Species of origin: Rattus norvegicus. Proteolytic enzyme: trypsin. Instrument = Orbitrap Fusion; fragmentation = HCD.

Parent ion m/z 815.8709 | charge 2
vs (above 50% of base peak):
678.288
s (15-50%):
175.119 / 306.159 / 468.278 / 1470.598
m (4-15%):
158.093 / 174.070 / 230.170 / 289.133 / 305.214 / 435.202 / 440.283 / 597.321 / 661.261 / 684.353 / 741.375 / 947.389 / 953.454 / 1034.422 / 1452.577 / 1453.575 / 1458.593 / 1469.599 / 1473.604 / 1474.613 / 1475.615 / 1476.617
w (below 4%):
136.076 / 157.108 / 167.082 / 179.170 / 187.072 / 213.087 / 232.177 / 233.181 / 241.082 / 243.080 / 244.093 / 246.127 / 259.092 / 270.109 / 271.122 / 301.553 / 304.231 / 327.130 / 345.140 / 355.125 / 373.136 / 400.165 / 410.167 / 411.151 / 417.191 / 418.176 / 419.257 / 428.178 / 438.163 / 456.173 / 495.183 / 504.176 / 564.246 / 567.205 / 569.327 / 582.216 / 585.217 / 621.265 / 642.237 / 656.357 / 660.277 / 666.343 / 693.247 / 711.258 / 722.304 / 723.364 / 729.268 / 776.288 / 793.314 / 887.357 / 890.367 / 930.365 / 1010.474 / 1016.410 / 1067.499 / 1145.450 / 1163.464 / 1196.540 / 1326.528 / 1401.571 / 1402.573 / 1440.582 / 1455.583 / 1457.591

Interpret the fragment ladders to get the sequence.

Taking the precursor at m/z 815.8709 with its charge of 2+, we get a neutral mass of 1629.727 Da.

Reading from the C-terminal end, the y series starts at water plus a proton (19.018):
y1 175.119: +156.101 = R
y2 306.159: +131.040 = M
y3 435.202: +129.043 = E
y4 564.246: +129.044 = E
y5 621.265: +57.019 = G
y6 678.288: +57.023 = G
y7 793.314: +115.026 = D
y8 890.367: +97.053 = P
y9 947.389: +57.022 = G
y10 1034.422: +87.033 = S
y11 1163.464: +129.042 = E
Interval from the last y ion to the full peptide (MH+): 467.27 = Y with the terminal +304.21

b series | from N-terminus | start H+ (1.007):
b1 468.278: +467.271 = Y with the terminal +304.21
b2 597.321: +129.043 = E
b3 684.353: +87.032 = S
b4 741.375: +57.022 = G
b6 953.454: +212.079 = a gap (could be D + P, in either order)
b7 1010.474: +57.020 = G
b8 1067.499: +57.025 = G
b9 1196.540: +129.041 = E
Interval from the last b ion to the full peptide (MH+ less H2O): 416.18 = residues left unassigned

The matched peptide reads (+304.21)-YESGPDGGEEMR and has a calculated mass of 1629.727 Da.

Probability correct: 99%
Assigned peaks: y1 at 175.119 | y2 at 306.159 | y3 at 435.202 | y4 at 564.246 | y5 at 621.265 | y6 at 678.288 | y7 at 793.314 | y8 at 890.367 | y9 at 947.389 | y10 at 1034.422 | y11 at 1163.464 | b1 at 468.278 | b2 at 597.321 | b3 at 684.353 | b4 at 741.375 | b6 at 953.454 | b7 at 1010.474 | b8 at 1067.499 | b9 at 1196.540 | y1-18 at 157.108 | y1-17 at 158.093 | y2-17 at 289.133 | y3-18 at 417.191 | y3-17 at 418.176 | y6-18 at 660.277 | y6-17 at 661.261 | y7-17 at 776.288 | y9-17 at 930.365 | y10-18 at 1016.410 | y11-18 at 1145.450 | b3-18 at 666.343 | b4-18 at 723.364 | a1 at 440.283 | a2 at 569.327 | a3 at 656.357 | internal GE at 187.072 | internal PD at 213.087 | internal EE-18 at 241.082 | internal GGE at 244.093 | internal EE at 259.092 | internal GPD at 270.109 | internal GPDG at 327.130 | internal GGEE at 373.136 | internal PDGGE at 456.173 | internal PDGGEE at 585.217 | immonium Y at 136.076 | whole tag at 305.214